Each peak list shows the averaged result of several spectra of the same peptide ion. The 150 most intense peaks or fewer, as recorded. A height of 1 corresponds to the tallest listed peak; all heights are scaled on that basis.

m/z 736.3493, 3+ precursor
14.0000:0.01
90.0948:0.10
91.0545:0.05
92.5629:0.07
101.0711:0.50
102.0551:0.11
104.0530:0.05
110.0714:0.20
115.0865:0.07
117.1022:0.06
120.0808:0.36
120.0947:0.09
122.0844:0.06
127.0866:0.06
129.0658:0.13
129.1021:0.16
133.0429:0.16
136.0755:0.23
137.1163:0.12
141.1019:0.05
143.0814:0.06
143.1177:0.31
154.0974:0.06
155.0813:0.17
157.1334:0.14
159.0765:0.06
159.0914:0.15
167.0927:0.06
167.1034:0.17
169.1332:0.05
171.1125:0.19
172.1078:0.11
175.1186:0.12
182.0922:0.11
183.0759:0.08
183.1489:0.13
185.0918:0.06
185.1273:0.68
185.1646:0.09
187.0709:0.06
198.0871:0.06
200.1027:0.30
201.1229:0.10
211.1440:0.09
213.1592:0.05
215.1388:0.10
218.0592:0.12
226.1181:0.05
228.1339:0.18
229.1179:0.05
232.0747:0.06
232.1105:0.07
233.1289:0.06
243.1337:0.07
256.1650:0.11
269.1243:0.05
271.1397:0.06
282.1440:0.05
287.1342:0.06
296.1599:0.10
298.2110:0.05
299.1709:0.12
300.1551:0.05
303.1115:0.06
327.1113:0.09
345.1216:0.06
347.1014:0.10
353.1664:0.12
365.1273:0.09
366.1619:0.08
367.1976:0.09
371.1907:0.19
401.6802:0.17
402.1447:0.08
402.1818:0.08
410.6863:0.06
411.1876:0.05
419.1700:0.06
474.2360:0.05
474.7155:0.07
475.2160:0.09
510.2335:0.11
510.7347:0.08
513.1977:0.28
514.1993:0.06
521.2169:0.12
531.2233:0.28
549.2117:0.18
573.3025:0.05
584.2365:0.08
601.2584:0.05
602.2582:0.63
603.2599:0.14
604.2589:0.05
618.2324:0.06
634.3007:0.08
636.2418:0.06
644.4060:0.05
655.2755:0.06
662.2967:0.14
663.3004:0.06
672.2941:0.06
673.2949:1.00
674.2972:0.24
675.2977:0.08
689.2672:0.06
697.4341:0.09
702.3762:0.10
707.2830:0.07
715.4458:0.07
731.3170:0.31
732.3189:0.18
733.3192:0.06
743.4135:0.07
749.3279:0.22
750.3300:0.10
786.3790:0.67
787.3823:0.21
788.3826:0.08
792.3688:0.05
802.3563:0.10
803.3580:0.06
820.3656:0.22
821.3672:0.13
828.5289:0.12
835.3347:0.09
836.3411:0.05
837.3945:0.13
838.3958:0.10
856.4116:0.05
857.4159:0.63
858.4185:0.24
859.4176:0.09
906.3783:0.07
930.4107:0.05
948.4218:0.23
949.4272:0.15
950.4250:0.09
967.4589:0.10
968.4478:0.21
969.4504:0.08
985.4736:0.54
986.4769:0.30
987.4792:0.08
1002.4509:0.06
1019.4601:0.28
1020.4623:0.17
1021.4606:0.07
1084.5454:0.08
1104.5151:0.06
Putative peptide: LPSCGFS(cam)AQAVQALAAC(cam)GE(cam)R(cam) 90%
Calculated mass: 2206.0259 Da
Explained intensity: 19%
Species: Escherichia coli
Residues whose order the peaks leave open: L1-P2, S3-S7, V11-R20
Fragment matches:
ion	m/z
b2	211.14
b7	749.33
b8	820.37
b9	948.42
b10	1019.46
y4-NH3	618.23
y5-NH3	689.27
b7-H2O	731.32
b8-H2O	802.36
b9-H2O	930.41
a2	183.15
a8	792.37
Q immonium	101.07
F immonium	120.08
C(cam) immonium	133.04
b7-H2O iso1	732.32
b7-H2O iso2	733.32
b7 iso1	750.33
b8-H2O iso1	803.36
b8 iso1	821.37
b9 iso1	949.43
b9 iso2	950.43
b10 iso1	1020.46
b10 iso2	1021.46

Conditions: Sample species: Escherichia coli. Fragment ions were generated by HCD.